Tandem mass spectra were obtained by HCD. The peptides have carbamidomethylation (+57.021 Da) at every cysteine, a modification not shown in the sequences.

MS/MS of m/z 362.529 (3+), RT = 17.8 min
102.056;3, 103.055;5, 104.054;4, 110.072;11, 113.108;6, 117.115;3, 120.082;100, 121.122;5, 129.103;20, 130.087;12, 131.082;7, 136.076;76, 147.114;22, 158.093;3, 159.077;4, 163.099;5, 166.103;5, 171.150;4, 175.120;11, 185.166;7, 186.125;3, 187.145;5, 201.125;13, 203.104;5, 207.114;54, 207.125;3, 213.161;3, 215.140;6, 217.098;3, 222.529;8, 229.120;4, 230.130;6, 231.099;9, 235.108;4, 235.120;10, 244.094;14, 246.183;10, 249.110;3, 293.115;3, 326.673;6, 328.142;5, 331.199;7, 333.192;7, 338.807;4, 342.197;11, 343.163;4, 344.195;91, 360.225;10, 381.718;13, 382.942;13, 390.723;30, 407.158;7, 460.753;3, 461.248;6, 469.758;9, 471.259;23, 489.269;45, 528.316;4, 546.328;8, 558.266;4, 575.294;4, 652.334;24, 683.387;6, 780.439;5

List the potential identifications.
#1 FSAPHSKPSK, probability 99%

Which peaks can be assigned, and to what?
F immonium 120.082; a_2 207.114; y_7++ 390.723; y_1 147.114; y_1-H2O 129.103; y_7-H2O++ 381.718; y_1-NH3 130.087; y_6++ 342.197; H immonium 110.072; y_9++ 469.758; y_5 546.328; y_6-H2O++ 333.192; y_3 331.199; y_6 683.387; y_9-NH3++ 461.248; y_7 780.439; y_3++ 166.103; b_2 235.108; y_5-H2O 528.316; b_2-H2O 217.098; y_9-H2O++ 460.753

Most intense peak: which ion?
At m/z 120.082: F immonium, corresponding to the immonium ion of phenylalanine.